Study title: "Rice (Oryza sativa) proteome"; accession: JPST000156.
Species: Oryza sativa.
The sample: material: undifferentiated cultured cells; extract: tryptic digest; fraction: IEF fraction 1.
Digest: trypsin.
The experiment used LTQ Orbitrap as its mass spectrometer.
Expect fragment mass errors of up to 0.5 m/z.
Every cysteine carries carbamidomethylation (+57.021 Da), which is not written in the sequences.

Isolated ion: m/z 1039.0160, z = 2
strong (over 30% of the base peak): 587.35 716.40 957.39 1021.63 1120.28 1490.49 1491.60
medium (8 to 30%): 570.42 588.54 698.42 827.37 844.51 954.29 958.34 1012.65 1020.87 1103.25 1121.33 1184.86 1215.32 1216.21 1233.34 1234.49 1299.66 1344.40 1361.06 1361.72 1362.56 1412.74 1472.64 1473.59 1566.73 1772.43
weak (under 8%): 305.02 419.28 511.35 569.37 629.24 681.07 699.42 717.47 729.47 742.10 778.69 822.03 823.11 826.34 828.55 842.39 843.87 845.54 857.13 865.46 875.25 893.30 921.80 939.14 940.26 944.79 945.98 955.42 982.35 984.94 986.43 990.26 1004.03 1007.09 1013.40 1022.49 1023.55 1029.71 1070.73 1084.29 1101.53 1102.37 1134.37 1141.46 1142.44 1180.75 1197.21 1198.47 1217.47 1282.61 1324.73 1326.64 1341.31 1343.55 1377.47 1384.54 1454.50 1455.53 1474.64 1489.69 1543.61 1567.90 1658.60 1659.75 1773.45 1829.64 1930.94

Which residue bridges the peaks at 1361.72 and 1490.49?
Difference 128.77, in line with glutamate (E) (residue mass 129.04).

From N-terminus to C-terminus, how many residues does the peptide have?
The peptide has 19 residues.

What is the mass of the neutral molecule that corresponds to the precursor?
The expression (m/z − 1.00728) × 2 evaluates to 2076.017 Da.

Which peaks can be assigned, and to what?
305.02 is y3+, 419.28 is y4+, 569.37 is y6-H2O+, 570.42 is y6-NH3+, 587.35 is y6+, 588.54 is y6+ iso1, 716.40 is y7+, 717.47 is y7+ iso1, 822.03 is y15++, 826.34 is y8-H2O+, 827.37 is y8-NH3+, 828.55 is y8-NH3+ iso1, 844.51 is y8+, 845.54 is y8+ iso1, 893.30 is b8+, 957.39 is y9+, 958.34 is y9+ iso1, 1070.73 is y10+, 1120.28 is b10+, 1121.33 is b10+ iso1, 1184.86 is y11+, 1282.61 is y12-NH3+, 1299.66 is y12+, 1343.55 is b12-H2O+, 1361.72 is b12+, 1362.56 is b12+ iso1, 1412.74 is y13+, 1472.64 is b13-H2O+, 1473.59 is b13-H2O+ iso1, 1490.49 is b13+, 1491.60 is b13+ iso1, 1930.94 is b18+

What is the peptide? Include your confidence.
SFISTELDNILQEPANGTK
Reliability: 0.99

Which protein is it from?
Expressed protein (LOC_Os11g34190, Q2R2Z3), residues 189 to 207.

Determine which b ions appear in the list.
b8, b10, b12, b13 and b18.

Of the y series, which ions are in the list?
y3, y4, y6, y7, y8, y9, y10, y11, y12, y13 and y15.